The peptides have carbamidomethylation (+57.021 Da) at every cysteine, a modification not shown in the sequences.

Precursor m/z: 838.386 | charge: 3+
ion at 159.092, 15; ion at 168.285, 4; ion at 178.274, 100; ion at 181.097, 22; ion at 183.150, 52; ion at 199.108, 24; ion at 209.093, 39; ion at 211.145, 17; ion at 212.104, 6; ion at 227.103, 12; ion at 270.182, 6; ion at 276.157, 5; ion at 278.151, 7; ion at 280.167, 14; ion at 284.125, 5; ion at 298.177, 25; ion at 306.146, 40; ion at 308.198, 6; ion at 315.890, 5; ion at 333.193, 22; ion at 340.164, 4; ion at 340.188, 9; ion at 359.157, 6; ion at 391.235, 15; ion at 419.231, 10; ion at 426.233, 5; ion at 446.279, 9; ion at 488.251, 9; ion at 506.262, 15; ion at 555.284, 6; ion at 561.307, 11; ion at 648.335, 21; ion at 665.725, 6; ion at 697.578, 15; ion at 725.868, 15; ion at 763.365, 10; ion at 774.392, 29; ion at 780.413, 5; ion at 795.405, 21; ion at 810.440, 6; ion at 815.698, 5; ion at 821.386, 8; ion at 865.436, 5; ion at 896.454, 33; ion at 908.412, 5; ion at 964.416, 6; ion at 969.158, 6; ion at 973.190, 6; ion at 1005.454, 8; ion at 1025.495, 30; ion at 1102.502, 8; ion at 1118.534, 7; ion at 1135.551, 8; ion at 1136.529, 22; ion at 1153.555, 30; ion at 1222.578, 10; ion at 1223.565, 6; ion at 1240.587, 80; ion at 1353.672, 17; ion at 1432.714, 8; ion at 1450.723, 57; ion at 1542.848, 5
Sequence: none found
Measured neutral mass: 2512.136 Da

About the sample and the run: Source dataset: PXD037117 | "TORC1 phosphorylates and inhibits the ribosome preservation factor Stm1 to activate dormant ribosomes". The study's record names Saccharomyces cerevisiae and Homo sapiens. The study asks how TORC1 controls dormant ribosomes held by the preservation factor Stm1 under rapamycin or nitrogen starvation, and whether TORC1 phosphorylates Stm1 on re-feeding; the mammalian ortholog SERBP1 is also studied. Conditions of this sample: extract: phosphopeptides (Fe(III)-IMAC enrichment). Instrument: Orbitrap Fusion Lumos.